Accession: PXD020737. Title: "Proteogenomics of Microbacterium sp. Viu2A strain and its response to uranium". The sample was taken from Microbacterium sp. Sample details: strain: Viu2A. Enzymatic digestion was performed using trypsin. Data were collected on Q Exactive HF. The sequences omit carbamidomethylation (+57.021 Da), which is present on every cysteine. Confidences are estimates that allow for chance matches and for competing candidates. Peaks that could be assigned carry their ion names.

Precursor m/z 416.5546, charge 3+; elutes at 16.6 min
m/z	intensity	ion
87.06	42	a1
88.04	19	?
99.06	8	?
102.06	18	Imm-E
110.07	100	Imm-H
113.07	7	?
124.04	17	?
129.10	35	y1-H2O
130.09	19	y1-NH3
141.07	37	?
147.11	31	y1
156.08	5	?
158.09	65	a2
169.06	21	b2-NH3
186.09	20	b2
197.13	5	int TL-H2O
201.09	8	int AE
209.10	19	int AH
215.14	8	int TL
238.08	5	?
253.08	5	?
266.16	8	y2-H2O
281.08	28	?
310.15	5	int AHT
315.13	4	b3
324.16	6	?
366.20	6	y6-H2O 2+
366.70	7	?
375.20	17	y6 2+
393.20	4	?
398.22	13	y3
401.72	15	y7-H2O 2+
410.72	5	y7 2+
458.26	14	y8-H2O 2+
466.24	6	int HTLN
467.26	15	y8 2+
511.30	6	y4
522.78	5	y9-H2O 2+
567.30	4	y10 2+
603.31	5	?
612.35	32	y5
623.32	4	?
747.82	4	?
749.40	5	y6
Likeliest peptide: NAELAHTLNHK
Reliability: firm, 99%
Next best: n/a
Modifications: none
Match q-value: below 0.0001
Protein: Dihydrolipoyl dehydrogenase (lpdA, A0ACD4B9U1)
Measured neutral mass: 1246.642 Da
Order taken from the database: N9-H10